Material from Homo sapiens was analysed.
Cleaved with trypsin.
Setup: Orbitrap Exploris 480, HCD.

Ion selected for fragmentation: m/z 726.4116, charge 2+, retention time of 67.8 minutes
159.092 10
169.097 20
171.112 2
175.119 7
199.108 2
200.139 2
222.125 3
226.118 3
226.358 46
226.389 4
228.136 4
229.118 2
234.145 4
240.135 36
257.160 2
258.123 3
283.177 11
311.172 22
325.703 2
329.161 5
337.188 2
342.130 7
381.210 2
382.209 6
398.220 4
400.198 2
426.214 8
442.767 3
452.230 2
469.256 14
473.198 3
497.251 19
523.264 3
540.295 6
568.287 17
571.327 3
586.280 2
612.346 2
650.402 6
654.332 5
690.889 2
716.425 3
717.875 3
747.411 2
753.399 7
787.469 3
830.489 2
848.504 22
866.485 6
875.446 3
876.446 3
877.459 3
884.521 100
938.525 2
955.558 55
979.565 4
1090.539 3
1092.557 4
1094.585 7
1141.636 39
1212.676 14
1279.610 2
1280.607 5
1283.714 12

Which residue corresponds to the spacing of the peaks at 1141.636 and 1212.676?
The residue mass of alanine (A) is 71.037, which matches the gap of 71.040.

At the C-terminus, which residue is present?
R (arginine).

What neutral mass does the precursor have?
1450.809 Da, obtained as 2 × (m/z − 1.00728).

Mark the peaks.
  175.119 y1 +R
  716.425 y6
  787.469 y7 +A
  884.521 y8 +P
  442.767 y8 2+
  955.558 y9 +A
  1141.636 y10 +W
  571.327 y10 2+
  1212.676 y11 +A
  1283.714 y12 +A
  690.889 y13 2+ +P
  169.097 b2 +AP
  240.135 b3 +A
  311.172 b4 +A
  497.251 b5 +W
  568.287 b6 +A
  938.525 y9-NH3
  222.125 b3-H2O
  283.177 a4
  469.256 a5
  540.295 a6
  258.123 internal AW
  329.161 internal AAW
  400.198 internal AAWA
  426.214 internal PAAW
  159.092 immonium W

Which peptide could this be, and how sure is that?
APAAWAPASVLLER, probable, 90%
Probable co-eluting peptide: DNKDLIVC[+57.0215]LFSK [z=2] - y2 234.145, b4 473.198, b5 586.280, y5 654.332, y6 753.399, y7 866.485, y8 979.565